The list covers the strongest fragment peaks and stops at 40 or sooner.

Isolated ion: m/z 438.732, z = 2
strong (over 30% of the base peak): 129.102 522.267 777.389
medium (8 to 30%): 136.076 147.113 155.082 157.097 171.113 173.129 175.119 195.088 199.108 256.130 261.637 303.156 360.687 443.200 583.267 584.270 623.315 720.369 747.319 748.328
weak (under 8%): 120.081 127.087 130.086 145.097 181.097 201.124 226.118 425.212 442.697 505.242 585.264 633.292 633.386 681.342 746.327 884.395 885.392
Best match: VGPTPYSR
Assignment confidence: 99%
Mods: none | Formula: C39H61N11O12 | Calculated monoisotopic mass: 875.4501 Da | Matched intensity: 69% | Neutral mass: 875.449 Da | Residues whose order the peaks leave open: Y6-S7
Identified fragments: y4+ at 522.267; a2+ at 129.102; y7+ at 777.389; internal PT-CO at 171.113; y4++ at 261.637; y5+ at 623.315; y5-H2O++ at 303.156; internal PT at 199.108; y6+ at 720.369; Y immonium at 136.076; y1+ at 175.119; y6++ at 360.687; internal GP at 155.082; internal GPT at 256.130; b2+ at 157.097; internal GP-CO at 127.087; y4-NH3+ at 505.242; y3+ at 425.212; internal PT-H2O at 181.097

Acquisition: Experimental condition: organism: Metallosphaera javensis; material: whole cells; treatment: none (host monoculture). enzyme=trypsin. Mass spectrometer Orbitrap Exploris 480, fragmentation HCD.